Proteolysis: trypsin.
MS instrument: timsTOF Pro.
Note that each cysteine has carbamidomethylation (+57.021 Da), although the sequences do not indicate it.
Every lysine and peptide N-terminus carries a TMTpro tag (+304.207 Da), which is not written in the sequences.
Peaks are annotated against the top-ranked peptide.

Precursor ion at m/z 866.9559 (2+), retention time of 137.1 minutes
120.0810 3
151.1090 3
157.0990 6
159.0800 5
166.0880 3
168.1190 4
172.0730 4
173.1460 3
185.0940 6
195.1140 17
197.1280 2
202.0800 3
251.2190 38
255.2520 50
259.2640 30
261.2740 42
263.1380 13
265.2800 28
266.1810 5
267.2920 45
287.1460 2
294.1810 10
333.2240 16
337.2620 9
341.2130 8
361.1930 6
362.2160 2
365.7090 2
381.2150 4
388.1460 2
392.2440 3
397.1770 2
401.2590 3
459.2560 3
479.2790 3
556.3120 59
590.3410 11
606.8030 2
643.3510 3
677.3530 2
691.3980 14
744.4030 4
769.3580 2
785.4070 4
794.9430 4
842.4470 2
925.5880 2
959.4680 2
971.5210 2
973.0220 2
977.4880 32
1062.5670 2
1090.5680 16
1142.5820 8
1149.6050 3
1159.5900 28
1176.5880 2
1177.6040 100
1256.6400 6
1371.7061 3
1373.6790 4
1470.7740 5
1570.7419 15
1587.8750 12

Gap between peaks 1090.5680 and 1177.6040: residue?
The gap equals 87.0360 and corresponds to serine (S), which has a residue mass of 87.0320.

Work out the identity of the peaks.
mz,ion
120.0810,imm(F)
166.0880,y1
172.0730,GN internal
195.1140,PP internal
197.1280,PV internal
263.1380,y2
294.1810,PPV internal
381.2150,SPPV internal
388.1460,TGND internal
392.2440,b1
459.2560,y4
556.3120,y5
590.3410,b3
643.3510,y6
691.3980,b4
959.4680,b7-H2O
977.4880,b7
1062.5670,a8
1090.5680,b8
1149.6050,a9
1159.5900,b9-H2O
1177.6040,b9
1256.6400,b10-H2O
1371.7061,b11
1470.7740,b12

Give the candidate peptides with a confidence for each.
1. SPTTGNDLSPPVPF (prob. 0.99)

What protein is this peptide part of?
Glycine--tRNA ligase (Gars1, A0A9J7JZ26), residues 261 to 274; it is shared, with other genes numbering 1.

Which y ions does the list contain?
y1, y2, y4, y5 and y6.

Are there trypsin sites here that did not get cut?
Zero.

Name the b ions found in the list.
b1, b3, b4, b7, b8, b9, b11 and b12.